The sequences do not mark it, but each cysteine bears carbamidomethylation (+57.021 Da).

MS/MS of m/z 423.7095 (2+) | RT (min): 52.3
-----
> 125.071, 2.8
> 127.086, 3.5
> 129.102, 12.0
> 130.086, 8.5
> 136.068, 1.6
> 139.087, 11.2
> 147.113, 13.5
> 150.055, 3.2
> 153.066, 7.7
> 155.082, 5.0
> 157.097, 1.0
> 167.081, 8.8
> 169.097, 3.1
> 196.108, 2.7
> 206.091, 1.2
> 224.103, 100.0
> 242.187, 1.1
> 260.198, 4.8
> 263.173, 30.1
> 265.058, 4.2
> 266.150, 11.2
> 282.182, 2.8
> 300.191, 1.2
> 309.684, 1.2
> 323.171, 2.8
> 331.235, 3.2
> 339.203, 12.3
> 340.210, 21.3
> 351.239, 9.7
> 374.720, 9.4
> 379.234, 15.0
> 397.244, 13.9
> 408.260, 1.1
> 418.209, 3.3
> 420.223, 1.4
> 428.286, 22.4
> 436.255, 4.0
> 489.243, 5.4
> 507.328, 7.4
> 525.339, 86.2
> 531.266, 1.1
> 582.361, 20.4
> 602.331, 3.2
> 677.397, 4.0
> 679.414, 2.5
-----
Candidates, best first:
1) S[Phospho]PGPPALK	99%
Modifications: phosphorylation on S1; Chemical formula: C35H60N9O13P; Monoisotopic mass: 845.4048 Da; Backbone bonds with an ion: 7 of 7; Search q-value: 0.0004; Species: Homo sapiens; Residues the ladder does not order: none
Assigned peaks: internal-PG-CO = 127.086 | y1-H2O = 129.102 | y1-NH3 = 130.086 | y1 = 147.113 | internal-PG = 155.082 | b2-H3PO4 = 167.081 | internal-PA = 169.097 | b3-H3PO4 = 224.103 | y2-H2O = 242.187 | y2 = 260.198 | y5++ = 263.173 | b2 = 265.058 | internal-PPA = 266.150 | internal-PAL = 282.182 | internal-GPPA = 323.171 | y3 = 331.235 | y7++ = 340.210 | precursor-H3PO4++ = 374.720 | internal-PPAL = 379.234 | b5-H3PO4 = 418.209 | internal-PGPPA = 420.223 | y4 = 428.286 | b6-H3PO4 = 489.243 | y5 = 525.339 | y6 = 582.361 | b7-H3PO4 = 602.331 | y7 = 679.414

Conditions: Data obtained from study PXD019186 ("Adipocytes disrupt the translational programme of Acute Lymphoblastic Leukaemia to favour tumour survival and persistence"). Material from Homo sapiens was analysed. Sample conditions: strain: Nalm-6; material: leukaemia cells isolated from co-culture; health: acute lymphoblastic leukaemia; medium: RPMI 1640 with 10% FBS; extract: phosphopeptides (TiO2 enrichment). Proteins were proteolysed with trypsin. Data were collected on Q Exactive.